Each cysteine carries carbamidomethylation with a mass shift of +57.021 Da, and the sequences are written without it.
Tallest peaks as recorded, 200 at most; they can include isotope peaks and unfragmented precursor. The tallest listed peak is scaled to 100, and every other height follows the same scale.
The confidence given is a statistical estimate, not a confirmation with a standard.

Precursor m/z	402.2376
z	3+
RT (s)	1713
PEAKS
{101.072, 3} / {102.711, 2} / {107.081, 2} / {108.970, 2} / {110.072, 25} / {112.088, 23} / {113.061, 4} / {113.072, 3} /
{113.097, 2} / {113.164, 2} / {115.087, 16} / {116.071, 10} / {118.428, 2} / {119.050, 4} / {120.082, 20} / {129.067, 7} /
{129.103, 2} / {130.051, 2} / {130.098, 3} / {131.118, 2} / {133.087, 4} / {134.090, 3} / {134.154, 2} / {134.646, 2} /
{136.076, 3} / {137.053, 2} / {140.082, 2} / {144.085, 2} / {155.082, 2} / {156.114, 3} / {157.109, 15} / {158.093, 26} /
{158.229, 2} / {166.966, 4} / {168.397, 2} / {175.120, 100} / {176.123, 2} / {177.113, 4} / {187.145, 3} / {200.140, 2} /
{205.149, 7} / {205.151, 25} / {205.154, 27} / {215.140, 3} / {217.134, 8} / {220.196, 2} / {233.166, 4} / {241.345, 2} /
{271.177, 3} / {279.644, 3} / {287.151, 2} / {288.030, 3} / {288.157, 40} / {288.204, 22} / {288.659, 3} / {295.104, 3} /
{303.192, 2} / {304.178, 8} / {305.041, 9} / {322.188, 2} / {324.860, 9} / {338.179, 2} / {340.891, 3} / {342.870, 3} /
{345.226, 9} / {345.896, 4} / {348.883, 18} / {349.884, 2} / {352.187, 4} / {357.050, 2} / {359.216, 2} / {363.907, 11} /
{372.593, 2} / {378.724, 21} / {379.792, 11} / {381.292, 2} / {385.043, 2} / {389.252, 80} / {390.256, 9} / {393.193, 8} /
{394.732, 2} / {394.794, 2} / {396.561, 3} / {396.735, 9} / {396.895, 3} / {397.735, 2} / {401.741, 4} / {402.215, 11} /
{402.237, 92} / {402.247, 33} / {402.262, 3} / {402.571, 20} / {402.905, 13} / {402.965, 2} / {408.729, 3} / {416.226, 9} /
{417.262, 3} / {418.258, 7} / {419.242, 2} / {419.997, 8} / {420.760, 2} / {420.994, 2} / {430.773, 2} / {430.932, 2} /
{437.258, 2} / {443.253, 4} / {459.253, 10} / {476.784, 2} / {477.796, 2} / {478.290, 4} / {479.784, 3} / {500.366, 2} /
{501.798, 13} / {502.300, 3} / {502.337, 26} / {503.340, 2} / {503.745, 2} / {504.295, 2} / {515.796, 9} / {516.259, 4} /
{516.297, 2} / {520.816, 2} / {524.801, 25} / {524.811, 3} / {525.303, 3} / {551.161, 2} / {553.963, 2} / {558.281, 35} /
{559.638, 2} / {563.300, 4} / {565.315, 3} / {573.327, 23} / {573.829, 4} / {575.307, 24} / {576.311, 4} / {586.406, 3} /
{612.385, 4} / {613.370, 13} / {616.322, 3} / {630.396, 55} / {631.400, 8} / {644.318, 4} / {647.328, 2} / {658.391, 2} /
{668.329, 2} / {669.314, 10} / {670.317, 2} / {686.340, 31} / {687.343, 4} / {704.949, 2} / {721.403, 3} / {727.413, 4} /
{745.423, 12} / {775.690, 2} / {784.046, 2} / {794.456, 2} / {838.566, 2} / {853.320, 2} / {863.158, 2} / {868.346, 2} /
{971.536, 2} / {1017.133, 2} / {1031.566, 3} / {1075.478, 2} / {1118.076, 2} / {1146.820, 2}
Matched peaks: 101.072 is imm Q; 112.088 is imm R-NH3; 120.082 is imm F; 157.109 is y1-H2O; 158.093 is y1-NH3; 175.120 is y1; 176.123 is y1 M+1; 187.145 is internal-LT-CO; 215.140 is internal-LT; 271.177 is y2-NH3; 279.644 is b4-NH3++; 287.151 is b2-NH3; 288.157 is b4++; 288.204 is y2; 288.659 is b4++ M+1; 304.178 is b2; 352.187 is b5++; 389.252 is y3; 390.256 is y3 M+1; 396.561 is precursor-NH3+++; 396.895 is precursor-NH3+++ M+1; 402.237 is precursor+++; 402.571 is precursor+++ M+1; 402.905 is precursor+++ M+2; 408.729 is b6++; 443.253 is b3-NH3; 459.253 is b7++; 502.337 is y4; 503.340 is y4 M+1; 515.796 is b8++; 516.297 is b8++ M+1; 524.801 is y8++; 525.303 is y8++ M+1; 558.281 is b4-NH3; 575.307 is b4; 576.311 is b4 M+1; 612.385 is y5-H2O; 613.370 is y5-NH3; 630.396 is y5; 631.400 is y5 M+1; 686.340 is b5-NH3; 687.343 is b5-NH3 M+1; 727.413 is y6-H2O; 745.423 is y6; 1031.566 is y8-NH3
Sequence: RFRDQLTLR
Certainty: very strong, 99%
Next best: none
PTMs: none | Theoretical neutral mass: 1203.6836 Da | Mass error: +6.1 ppm | Bonds covered: 8 of 8 | Source protein: Zinc finger protein 467 (ZNF467, Q7Z7K2) | Organism: Homo sapiens | Neutral mass: 1203.691 Da

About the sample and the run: Biological source: Homo sapiens. Sample details: strain: U2OS; material: cells; method: Q Exactive HF; fraction: F6. The digest was prepared with trypsin. Fragmentation was done with HCD.